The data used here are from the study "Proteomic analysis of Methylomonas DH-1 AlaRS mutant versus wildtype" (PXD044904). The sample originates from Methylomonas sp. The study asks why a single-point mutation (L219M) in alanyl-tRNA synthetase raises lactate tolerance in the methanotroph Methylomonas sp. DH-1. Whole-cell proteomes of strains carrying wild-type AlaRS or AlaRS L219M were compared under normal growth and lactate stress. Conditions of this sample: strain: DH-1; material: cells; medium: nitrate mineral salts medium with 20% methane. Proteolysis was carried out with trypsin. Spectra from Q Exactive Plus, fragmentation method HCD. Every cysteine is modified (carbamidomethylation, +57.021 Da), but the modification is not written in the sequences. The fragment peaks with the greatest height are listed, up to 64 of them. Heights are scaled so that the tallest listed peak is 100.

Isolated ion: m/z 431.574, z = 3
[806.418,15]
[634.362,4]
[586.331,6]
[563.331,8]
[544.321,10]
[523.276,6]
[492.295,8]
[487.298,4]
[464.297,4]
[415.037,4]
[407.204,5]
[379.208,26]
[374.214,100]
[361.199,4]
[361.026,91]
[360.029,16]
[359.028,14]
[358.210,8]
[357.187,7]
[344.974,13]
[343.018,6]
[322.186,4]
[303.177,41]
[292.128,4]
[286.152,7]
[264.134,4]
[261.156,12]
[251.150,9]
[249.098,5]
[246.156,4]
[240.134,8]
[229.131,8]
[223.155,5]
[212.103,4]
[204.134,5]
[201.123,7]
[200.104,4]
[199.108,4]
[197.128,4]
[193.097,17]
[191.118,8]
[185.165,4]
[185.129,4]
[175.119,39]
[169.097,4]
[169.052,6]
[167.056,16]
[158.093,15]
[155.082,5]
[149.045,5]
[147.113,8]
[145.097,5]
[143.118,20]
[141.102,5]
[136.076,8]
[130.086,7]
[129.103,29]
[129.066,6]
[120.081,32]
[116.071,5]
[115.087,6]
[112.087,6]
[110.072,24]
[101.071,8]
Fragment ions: 374.21 (y4), 303.18 (y3), 175.12 (y1), 379.21 (b3), 110.07 (Imm-H), 806.42 (b8), 158.09 (y1-NH3), 544.32 (y6), 251.15 (internal-HL), 563.33 (b5), 492.30 (b4), 101.07 (Imm-Q), 229.13 (y2-NH3), 286.15 (y3-NH3), 357.19 (y4-NH3), 112.09 (Imm-R-NH3), 129.07 (internal-AG), 223.16 (internal-HL-CO), 200.10 (internal-AGA), 322.19 (internal-HLA), 246.16 (y2), 185.13 (internal-LA), 361.20 (b3-H2O), 487.30 (y5), 634.36 (b6), 464.30 (a4)
Proposed peptide: LQHLAADGIAGAR
Posterior probability: 99%
PTMs: none
Theoretical neutral mass: 1291.6997 Da
Explained intensity: 47%
Measured neutral mass: 1291.700 Da